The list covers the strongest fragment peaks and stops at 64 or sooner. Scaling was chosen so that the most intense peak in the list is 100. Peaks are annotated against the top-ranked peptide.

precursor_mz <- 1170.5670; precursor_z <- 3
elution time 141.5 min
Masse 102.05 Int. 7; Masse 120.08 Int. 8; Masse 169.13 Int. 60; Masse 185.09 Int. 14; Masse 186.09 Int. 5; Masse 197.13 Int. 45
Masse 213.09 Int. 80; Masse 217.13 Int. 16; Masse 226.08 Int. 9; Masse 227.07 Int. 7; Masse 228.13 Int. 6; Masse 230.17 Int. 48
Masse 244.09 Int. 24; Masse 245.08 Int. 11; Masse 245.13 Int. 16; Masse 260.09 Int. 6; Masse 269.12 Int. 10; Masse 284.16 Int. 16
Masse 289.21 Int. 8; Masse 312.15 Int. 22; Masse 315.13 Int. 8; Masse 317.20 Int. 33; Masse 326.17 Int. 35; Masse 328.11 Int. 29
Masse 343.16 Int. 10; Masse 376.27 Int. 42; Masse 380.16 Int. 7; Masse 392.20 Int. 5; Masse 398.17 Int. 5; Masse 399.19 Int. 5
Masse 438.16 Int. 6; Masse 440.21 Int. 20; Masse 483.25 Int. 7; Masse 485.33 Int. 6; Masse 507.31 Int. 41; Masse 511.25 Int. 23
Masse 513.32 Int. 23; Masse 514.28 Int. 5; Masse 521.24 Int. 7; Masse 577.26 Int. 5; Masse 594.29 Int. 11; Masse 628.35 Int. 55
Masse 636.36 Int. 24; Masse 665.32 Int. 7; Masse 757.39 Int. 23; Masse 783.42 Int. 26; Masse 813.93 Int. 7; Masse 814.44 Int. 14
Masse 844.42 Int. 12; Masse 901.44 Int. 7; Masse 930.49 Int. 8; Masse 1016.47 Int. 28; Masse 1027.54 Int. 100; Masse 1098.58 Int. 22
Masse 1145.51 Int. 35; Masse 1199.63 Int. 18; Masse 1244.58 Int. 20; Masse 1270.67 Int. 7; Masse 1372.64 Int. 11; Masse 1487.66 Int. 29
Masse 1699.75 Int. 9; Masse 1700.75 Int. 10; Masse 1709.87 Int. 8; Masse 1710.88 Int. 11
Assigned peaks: 102.05 is E immonium, 120.08 is F immonium, 169.13 is int. PV-CO, 185.09 is int. DP-CO, 186.09 is int. NA, 197.13 is int. PV, 213.09 is int. DP, 217.13 is int. PF-CO, 227.07 is int. DE-H2O, 228.13 is int. VQ, 230.17 is intact tag, 244.09 is int. QD, 245.08 is int. DE, 245.13 is int. PF, 260.09 is int. SGD, 289.21 is a1+, 312.15 is int. PVD, 315.13 is int. ENA, 317.20 is b1+, 326.17 is int. PVE, 328.11 is int. DPD, 343.16 is int. VQD, 376.27 is y1+, 392.20 is int. PFF, 440.21 is int. VQDP, 485.33 is a3+, 507.31 is y2+, 511.25 is int. PVENA, 513.32 is b3+, 514.28 is y6++, 521.24 is int. PFFE, 628.35 is b4+, 636.36 is y3+, 757.39 is b5+, 783.42 is y4+, 844.42 is b6+, 901.44 is b7+, 930.49 is y5+, 1016.47 is b8+, 1027.54 is y6+, 1098.58 is y7+, 1145.51 is b9+, 1199.63 is y8+, 1244.58 is b10+, 1270.67 is y9+, 1372.64 is b11+, 1487.66 is b12+, 1699.75 is b14+, 1700.75 is b14+ 13C, 1709.87 is y13+, 1710.88 is y13+ 13C
First choice: (tmt)-SPVDESGDEVQDPDVPVENATAPFFEMK(tmt) with an M+2 precursor
P(correct): 98%
Formula: C148[13C]8H237N33[15N]2O54S
Monoisotopic mass: 3506.6805 Da
Bond coverage: 22 of 27
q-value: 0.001
Observed mass: 3508.679 Da (M+2 peak)
Stretches of unproven order: P2-V3, P13-D14, P16-N19

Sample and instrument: The specimen is from Mus musculus. The sample: material: primary lung fibroblasts; tmt channels: control, hypoosmotic, hyperosmotic, low temperature, high temperature (duplicates) mixed in one run. Proteolytic enzyme: trypsin. Spectra were recorded on Q Exactive using HCD fragmentation.